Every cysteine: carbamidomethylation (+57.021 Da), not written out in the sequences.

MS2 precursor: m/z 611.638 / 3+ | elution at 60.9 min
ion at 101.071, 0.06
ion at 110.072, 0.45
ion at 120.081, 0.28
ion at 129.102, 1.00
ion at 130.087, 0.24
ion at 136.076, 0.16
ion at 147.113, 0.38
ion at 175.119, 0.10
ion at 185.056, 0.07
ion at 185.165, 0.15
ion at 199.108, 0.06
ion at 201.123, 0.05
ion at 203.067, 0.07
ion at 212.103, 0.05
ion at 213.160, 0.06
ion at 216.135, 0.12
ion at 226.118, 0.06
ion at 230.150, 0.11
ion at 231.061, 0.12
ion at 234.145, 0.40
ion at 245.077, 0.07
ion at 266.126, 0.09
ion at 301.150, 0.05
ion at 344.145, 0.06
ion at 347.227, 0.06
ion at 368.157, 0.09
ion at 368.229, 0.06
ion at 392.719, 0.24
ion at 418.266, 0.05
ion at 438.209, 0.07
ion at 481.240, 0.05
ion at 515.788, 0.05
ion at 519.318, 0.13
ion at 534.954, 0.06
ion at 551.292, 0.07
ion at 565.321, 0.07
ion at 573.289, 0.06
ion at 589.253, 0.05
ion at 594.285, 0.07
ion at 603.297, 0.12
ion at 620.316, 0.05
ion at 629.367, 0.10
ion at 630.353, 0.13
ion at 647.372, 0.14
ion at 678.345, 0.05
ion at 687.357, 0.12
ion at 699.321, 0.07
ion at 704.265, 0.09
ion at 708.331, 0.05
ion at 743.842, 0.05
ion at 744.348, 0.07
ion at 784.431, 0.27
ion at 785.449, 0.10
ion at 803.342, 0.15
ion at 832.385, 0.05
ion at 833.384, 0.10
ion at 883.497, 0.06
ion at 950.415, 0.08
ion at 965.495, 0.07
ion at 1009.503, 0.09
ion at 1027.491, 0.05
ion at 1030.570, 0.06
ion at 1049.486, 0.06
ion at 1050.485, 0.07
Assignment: DDTKEDVFVHQTAISK
Est. probability: 99%
Other possibilities: -
Modifications: none
Formula: C79H125N21O29
Matched intensity: 76%
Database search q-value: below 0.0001
Neutral mass: 1831.892 Da
Annotated peaks: 147.113 (y1) | 234.145 (y2) | 347.227 (y3) | 418.266 (y4) | 519.318 (y5) | 647.372 (y6) | 784.431 (y7) | 392.719 (y7^2) | 883.497 (y8) | 1030.570 (y9) | 515.788 (y9^2) | 565.321 (y10^2) | 687.357 (y12^2) | 534.954 (y14^3) | 231.061 (b2) | 589.253 (b5) | 803.342 (b7) | 950.415 (b8) | 1049.486 (b9) | 708.331 (b12^2) | 743.842 (b13^2) | 129.102 (y1-H2O) | 130.087 (y1-NH3) | 216.135 (y2-H2O) | 201.123 (y4-NH3^2) | 629.367 (y6-H2O) | 630.353 (y6-NH3) | 678.345 (y12-H2O^2) | 699.321 (b12-H2O^2) | 203.067 (a2) | 230.150 (internal TK) | 245.077 (internal ED) | 266.126 (internal HQ) | 301.150 (internal QTA) | 344.145 (internal EDV) | 438.209 (internal HQTA) | 101.071 (imm. Q) | 110.072 (imm. H) | 120.081 (imm. F) | 744.348 (b13^2 isotope) | 1050.485 (b9 isotope)

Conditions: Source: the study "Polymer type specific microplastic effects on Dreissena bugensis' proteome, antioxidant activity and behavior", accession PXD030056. Species: Dreissena rostriformis bugensis. Conditions of this sample: material: digestive gland. The proteins had been digested by trypsin. Source instrument: Q Exactive HF-X.